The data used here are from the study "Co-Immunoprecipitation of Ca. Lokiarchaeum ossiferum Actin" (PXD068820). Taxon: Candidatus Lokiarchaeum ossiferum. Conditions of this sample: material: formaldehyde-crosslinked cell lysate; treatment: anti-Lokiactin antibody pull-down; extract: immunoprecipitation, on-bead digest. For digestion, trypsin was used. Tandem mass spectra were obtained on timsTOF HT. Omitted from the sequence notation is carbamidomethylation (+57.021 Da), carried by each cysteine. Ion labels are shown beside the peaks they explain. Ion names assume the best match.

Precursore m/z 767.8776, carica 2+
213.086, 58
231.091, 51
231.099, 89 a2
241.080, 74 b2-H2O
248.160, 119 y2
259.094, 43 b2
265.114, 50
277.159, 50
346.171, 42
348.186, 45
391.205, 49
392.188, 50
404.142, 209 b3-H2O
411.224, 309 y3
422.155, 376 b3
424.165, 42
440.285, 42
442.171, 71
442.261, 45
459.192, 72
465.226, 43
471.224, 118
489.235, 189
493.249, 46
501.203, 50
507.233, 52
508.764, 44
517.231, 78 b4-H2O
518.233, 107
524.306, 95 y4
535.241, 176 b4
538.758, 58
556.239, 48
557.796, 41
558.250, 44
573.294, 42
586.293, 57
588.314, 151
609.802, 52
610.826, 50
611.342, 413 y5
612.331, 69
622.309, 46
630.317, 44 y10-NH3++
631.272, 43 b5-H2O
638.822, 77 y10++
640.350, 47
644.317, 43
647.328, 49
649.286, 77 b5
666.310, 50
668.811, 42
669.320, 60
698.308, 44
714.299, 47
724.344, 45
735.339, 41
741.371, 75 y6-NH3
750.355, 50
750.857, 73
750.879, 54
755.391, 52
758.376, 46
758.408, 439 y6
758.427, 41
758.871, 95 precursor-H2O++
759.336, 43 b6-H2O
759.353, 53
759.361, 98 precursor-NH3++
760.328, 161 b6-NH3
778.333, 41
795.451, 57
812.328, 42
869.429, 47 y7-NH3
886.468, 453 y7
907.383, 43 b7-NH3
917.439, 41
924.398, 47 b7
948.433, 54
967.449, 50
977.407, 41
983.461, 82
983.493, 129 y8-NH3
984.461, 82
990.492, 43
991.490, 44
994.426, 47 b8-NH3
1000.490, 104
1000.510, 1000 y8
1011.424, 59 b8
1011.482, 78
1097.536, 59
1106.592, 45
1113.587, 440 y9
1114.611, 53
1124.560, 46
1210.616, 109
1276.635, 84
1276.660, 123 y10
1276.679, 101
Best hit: EEYINQFSIYTK
P(correct): 99%
Also possible: nothing close
Mods: none
Precursor error: +3.6 ppm
Cleavages seen: 9 of 11
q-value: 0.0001
From protein: Phosphoenolpyruvate carboxykinase [GTP] (pckG, A0ABY6HWC6)
Protein's organism: Candidatus Lokiarchaeum
Neutral mass: 1533.741 Da
Order not fixed by the main ion series: T11-K12